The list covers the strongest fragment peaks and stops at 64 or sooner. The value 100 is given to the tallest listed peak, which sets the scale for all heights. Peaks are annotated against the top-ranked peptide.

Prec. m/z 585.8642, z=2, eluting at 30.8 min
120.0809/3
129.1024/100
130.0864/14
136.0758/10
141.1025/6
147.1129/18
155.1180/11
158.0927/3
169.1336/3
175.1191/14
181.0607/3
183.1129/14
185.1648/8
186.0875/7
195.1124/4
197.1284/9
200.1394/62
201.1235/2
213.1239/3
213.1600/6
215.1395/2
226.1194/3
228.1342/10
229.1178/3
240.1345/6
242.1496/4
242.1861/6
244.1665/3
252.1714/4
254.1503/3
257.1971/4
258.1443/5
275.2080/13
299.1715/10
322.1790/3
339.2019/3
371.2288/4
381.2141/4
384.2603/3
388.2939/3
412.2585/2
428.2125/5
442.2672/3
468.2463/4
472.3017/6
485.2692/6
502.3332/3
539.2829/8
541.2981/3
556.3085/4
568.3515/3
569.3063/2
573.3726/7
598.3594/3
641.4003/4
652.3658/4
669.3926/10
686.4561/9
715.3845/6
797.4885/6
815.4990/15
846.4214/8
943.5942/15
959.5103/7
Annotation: 129.1024 is y1-H2O, 200.1394 is a2, 147.1129 is y1, 815.4990 is y7, 943.5942 is y8, 130.0864 is y1-NH3, 275.2080 is y2, 669.3926 is b6, 299.1715 is internal-IAN, 228.1342 is b2, 686.4561 is y6, 573.3726 is y5, 472.3017 is y8^2, 485.2692 is b4, 797.4885 is y7-H2O, 428.2125 is internal-EIAN, 652.3658 is b6-NH3, 257.1971 is y2-H2O, 641.4003 is a6, 468.2463 is b4-NH3, 371.2288 is internal-IKE, 442.2672 is internal-KEIA, 502.3332 is y4, 388.2939 is y3, 339.2019 is b3-NH3, 598.3594 is b5, 412.2585 is internal-IANI
Peptide matches:
  NIKEIANIKK 99%
Precursor mass error: +0.5 ppm | Intensity explained: 64% | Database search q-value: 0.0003 | Source protein: peptidylprolyl isomerase (TDE_1658, Q73M52)

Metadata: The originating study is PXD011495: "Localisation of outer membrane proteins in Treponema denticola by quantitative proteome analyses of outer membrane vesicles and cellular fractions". Species sampled: Treponema denticola ATCC 35405. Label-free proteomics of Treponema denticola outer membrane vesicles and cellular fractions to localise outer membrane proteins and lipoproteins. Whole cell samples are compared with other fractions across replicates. Experimental condition: strain: ATCC 35405. The proteins were cleaved with trypsin. Measured on Q Exactive (HCD).